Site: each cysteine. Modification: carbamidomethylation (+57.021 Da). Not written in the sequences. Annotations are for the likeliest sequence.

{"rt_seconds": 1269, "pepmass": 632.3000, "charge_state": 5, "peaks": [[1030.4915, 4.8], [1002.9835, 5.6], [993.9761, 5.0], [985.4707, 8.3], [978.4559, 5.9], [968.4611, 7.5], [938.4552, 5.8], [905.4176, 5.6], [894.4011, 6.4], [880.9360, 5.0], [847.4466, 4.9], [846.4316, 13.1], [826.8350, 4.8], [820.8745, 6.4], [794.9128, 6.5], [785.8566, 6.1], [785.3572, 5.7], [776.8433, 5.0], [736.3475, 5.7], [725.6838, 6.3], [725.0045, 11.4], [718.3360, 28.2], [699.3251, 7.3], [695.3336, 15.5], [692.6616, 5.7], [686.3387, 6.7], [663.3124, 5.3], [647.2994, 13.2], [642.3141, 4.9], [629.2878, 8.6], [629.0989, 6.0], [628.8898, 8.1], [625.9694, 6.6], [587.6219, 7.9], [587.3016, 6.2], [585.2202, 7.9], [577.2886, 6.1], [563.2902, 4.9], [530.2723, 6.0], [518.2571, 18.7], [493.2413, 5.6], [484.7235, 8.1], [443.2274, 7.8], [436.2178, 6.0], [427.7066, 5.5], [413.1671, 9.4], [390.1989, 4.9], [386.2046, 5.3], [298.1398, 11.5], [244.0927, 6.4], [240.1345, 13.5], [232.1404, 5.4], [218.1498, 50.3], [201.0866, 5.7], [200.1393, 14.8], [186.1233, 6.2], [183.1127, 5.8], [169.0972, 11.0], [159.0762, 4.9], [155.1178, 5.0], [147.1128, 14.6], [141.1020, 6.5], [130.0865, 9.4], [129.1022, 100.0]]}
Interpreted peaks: y1+ +K at 147.1128 | y2+ +A at 218.1498 | y4+ +GD at 390.1989 | y6+ +GA at 518.2571 | y7+ +E at 647.2994 | y8+ +A at 718.3360 | y9+ +K at 846.4316 | y12++ +QAQ at 587.3016 | y14++ +TD at 695.3336 | y16++ +AK at 794.9128 | y16+++ at 530.2723 | y18++ +GD at 880.9360 | y18+++ at 587.6219 | y19++ +N[+0.9840] at 938.4552 | y19+++ at 625.9694 | y20++ +E at 1002.9835 | y21+++ +A at 692.6616 | y22+++ +P at 725.0045 | b2+ +KA at 200.1393 | b4+ +DA at 386.2046 | b5+ +G at 443.2274 | b9++ at 436.2178 | b10+ +N at 985.4707 | b10++ at 493.2413 | b12++ +PA at 577.2886 | b14++ +EN[+0.9840] at 699.3251 | b16++ +GD at 785.3572 | b17++ +A at 820.8745 | y1-H2O+ at 129.1022 | y1-NH3+ at 130.0865 | y7-H2O+ at 629.2878 | y14-H2O++ at 686.3387 | y20-H2O++ at 993.9761 | b2-NH3+ at 183.1127 | b3-NH3+ at 298.1398 | b9-NH3++ at 427.7066 | b10-NH3+ at 968.4611 | b10-NH3++ at 484.7235 | b16-NH3++ at 776.8433 | parent-NH3^5 at 628.8898 | int PA-CO at 141.1020 | int PA at 169.0972 | int GK at 186.1233 | int AE at 201.0866 | int DQ at 244.0927 | int PAEN[+0.9840] at 413.1671 | int PAEN[+0.9840]GD at 585.2202 | b16++ 13C at 785.8566
Call: KADAGKEGNNPAEN[+0.9840]GDAKTDQAQKAEGAGDAK, 0.98
Modified residues: deamidation on N14
Molecular formula: C126H205N41O54
Explained intensity: 85%
Cleavages seen: 20 of 31
Organism: Homo sapiens
Neutral mass: 3156.464 Da

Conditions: Sample organism: Homo sapiens. Conditions of this sample: clinical group: histologically normal; time: fetal; material: gut; extract: basic reversed-phase peptide fractionation; method: basic reversed-phase fractionation, LTQ Orbitrap Elite; fraction: 01. Method used for fragmentation: HCD.